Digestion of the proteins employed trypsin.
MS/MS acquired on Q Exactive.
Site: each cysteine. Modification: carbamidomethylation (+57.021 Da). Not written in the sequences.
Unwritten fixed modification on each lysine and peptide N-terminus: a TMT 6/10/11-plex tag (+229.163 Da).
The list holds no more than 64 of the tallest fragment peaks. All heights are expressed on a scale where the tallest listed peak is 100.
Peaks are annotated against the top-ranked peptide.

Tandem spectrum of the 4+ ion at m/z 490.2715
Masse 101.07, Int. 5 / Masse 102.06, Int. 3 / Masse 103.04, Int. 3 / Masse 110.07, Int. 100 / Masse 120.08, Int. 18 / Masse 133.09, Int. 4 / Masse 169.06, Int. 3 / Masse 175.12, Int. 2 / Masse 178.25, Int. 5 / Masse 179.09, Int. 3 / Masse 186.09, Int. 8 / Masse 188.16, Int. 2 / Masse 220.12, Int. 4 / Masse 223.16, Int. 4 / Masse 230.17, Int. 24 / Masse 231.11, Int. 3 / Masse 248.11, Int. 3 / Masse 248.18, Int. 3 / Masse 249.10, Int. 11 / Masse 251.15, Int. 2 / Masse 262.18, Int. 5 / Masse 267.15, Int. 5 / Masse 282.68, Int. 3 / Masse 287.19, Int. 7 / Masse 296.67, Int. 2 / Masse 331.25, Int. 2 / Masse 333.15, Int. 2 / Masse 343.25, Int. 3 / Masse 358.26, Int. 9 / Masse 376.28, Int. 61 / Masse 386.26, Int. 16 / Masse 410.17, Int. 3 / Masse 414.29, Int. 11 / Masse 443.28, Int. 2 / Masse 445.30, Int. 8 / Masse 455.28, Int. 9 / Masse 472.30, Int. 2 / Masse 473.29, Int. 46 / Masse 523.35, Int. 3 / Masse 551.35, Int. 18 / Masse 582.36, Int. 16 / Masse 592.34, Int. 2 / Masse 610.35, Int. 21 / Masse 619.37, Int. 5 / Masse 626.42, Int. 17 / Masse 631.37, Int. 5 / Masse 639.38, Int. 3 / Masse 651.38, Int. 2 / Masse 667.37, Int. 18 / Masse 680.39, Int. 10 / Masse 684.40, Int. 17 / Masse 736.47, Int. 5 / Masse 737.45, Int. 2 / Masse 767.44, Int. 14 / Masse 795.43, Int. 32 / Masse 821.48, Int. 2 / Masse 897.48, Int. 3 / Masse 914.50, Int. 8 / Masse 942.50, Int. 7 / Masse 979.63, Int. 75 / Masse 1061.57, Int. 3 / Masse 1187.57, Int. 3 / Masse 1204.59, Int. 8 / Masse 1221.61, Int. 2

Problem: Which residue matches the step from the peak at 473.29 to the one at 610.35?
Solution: For a gap of 137.06, the match is histidine (H), with residue mass 137.06.

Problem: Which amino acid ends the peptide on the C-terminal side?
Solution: K = lysine.

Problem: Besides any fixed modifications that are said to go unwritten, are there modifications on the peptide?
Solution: No, none.

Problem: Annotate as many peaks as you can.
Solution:
ion	m/z
y1	376.28
y3	626.42
b1	287.19
b2	386.26
b3	473.29
b4	610.35
b5	667.37
b6	795.43
b7	942.50
b9	1204.59
y4-18	736.47
y4-17	737.45
b3-18	455.28
b4-18	592.34
b4-18^2+	296.67
b9-17	1187.57
a2	358.26
a3	445.30
a4	582.36
a5	639.38
a6	767.44
a7	914.50
internal GQ	186.09
internal HL-28	223.16
internal HL	251.15
internal GQF	333.15
internal FFD	410.17
Imm-Q	101.07
Imm-H	110.07
Imm-F	120.08
tag ion	230.17

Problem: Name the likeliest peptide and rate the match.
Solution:
#1 GVSHGQFFDQHLK [99%]

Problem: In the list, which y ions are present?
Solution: y1 and y3.

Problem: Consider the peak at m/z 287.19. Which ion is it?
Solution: That's b1 at m/z 287.19, in other words the first residue (G), charge 1+.

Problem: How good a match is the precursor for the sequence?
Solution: The deviation from the calculated m/z of 490.2717 is -0.3 ppm.